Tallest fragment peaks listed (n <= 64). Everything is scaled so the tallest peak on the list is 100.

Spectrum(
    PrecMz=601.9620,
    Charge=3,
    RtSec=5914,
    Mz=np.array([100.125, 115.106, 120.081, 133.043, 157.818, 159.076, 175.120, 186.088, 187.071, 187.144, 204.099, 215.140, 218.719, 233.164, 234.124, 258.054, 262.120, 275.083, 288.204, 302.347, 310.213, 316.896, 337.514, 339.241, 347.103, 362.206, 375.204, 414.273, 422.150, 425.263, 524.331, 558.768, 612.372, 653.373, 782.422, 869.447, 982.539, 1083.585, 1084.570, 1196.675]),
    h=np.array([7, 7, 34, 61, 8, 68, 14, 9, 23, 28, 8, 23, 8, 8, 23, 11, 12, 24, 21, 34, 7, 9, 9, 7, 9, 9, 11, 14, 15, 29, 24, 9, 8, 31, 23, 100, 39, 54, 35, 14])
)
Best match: DAC[Carbamidomethyl]NFLTLSEEVHLR 99%
Modified residues: carbamidomethylation on C3; Molecular formula: C77H122N22O26S; Protein: Large ribosomal subunit protein bL27m (MRP7, P12687); Species: Saccharomyces cerevisiae; Precursor neutral mass: 1802.864 Da; Residues whose order the peaks leave open: D1-A2, N4-F5
Fragment ions: 869.447 is y7; 159.076 is a2; 133.043 is Imm-C(cam); 1083.585 is y9; 982.539 is y8; 120.081 is Imm-F; 653.373 is y5; 425.263 is y3; 187.144 is internal-LT-CO; 524.331 is y4; 275.083 is internal-C[Carbamidomethyl]N; 215.140 is internal-LT; 782.422 is y6; 234.124 is internal-NF-CO; 187.071 is b2; 288.204 is y2; 422.150 is internal-C[Carbamidomethyl]NF; 175.120 is y1; 1196.675 is y10; 262.120 is internal-NF; 375.204 is internal-NFL; 347.103 is b3; 362.206 is internal-FLT

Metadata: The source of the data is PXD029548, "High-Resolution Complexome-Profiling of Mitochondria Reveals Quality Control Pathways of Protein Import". The sample analysed here came from Saccharomyces cerevisiae. Sample details: material: isolated mitochondria; extract: digitonin-solubilised protein complexes, blue native gel slice; fraction: gel slice 113. Proteolysis was carried out with trypsin. Which instrument? Orbitrap Exploris 480.